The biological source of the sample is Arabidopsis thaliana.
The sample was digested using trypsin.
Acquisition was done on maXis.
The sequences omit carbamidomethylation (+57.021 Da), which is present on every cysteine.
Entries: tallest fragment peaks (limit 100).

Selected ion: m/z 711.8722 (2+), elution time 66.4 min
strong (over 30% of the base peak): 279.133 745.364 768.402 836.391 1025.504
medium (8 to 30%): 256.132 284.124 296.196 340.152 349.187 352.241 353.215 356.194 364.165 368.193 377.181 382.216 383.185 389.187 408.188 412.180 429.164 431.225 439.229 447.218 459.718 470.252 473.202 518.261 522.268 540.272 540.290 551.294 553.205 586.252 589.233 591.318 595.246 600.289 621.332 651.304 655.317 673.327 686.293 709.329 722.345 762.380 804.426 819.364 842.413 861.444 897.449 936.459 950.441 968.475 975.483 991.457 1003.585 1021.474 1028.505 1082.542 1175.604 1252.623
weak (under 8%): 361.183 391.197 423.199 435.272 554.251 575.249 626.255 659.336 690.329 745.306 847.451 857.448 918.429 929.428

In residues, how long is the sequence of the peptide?
A total of 14 residues.

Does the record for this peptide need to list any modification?
No.

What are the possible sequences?
GIGGLGAEFADIFR
Confidence: near certain

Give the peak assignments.
1025.504 (y9) | 768.402 (y6) | 897.449 (y7) | 621.332 (y5) | 968.475 (y8) | 1252.623 (y12) | 435.272 (y3)

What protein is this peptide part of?
Vesicle-fusing ATPase (NSF, Q9M0Y8), residues 216 to 229; it is shared, with other genes numbering 2.